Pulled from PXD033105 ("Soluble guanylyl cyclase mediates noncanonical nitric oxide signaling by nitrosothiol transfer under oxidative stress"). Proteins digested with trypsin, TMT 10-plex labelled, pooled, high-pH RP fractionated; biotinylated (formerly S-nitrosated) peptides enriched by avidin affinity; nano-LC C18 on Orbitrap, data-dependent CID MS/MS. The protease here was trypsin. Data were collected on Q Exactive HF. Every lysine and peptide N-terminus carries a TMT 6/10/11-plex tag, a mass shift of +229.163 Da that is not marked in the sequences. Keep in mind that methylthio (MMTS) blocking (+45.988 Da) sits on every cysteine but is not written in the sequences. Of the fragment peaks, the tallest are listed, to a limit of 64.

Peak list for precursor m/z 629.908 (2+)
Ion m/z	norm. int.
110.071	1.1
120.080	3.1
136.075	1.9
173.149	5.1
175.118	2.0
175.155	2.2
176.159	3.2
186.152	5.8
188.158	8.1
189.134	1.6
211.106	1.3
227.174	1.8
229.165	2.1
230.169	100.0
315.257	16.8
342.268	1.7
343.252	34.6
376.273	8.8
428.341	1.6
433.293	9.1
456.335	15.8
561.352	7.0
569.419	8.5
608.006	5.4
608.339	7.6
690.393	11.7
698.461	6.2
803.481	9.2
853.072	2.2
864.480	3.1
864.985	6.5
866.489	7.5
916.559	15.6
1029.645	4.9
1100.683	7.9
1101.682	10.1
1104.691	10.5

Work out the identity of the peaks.
ion	m/z
whole tag	230.169
b1	343.252
a1	315.257
b2	456.335
y6	916.559
y4	690.393
y5	803.481
y2	433.293
y1	376.273
b3	569.419
y3	561.352
b4	698.461
internal LL	227.174
a2	428.341

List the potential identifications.
ILLEQGK [confident]

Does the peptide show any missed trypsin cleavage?
The peptide contains none.

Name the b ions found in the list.
b1, b2, b3 and b4.